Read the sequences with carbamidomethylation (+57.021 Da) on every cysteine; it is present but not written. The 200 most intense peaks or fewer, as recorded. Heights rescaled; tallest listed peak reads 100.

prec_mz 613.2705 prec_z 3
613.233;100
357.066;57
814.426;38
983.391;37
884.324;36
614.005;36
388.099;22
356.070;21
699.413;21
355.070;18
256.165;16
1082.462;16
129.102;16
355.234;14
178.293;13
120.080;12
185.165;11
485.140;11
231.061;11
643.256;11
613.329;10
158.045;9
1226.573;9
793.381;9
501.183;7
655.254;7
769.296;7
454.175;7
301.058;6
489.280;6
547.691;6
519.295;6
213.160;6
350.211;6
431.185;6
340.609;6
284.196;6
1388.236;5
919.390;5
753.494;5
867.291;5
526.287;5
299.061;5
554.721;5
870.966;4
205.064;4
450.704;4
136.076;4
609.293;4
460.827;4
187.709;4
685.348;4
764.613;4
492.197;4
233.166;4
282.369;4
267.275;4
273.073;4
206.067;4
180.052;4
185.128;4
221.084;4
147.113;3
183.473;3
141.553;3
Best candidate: (ac)-DDDIAALVVDNGSGM(ox)CK - 99%
Modifications: acetylation on the N-terminus and oxidation on M15 | Formula: C73H120N20O31S2 | Monoisotopic mass: 1836.7870 Da | Precursor error: +1.5 ppm | Share of listed intensity explained: 31% | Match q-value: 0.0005 | Source protein: Actin, cytoplasmic 1 (Actb, P60710) | Species: Mus musculus | Stretches of unproven order: G12-G14, M15-C16
Annotation: 129.10 = y1-H2O+ | 147.11 = y1+ | 158.05 = b1+ | 256.17 = internal IAA | 273.07 = b2+ | 284.20 = internal ALV | 355.23 = internal AALV | 388.10 = b3+ | 454.18 = y3+ | 492.20 = y9++ | 501.18 = b4+ | 643.26 = b6+ | 655.25 = y6+ | 769.30 = y7+ | 867.29 = y8-NH3+ | 884.32 = y8+ | 919.39 = y9-CH4SO+ | 983.39 = y9+ | 1082.46 = y10+

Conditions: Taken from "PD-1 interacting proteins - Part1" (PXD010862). The sample material stems from Mus musculus. The study identifies proteins interacting with the coinhibitory receptor PD-1 in primary mouse CD4+ effector T cells by affinity purification of endogenously Twin-Strep-tagged PD-1 followed by mass spectrometry. Cells from PD-1-OST knock-in mice and from wild-type control mice were left unstimulated or treated with pervanadate for 2, 5 or 15 min, in three independent biological replicates. The peptides come from proteins digested with trypsin. Instrument | Orbitrap Fusion Lumos. Where isotope peaks gave a fragment's charge, it was converted to its singly charged m/z.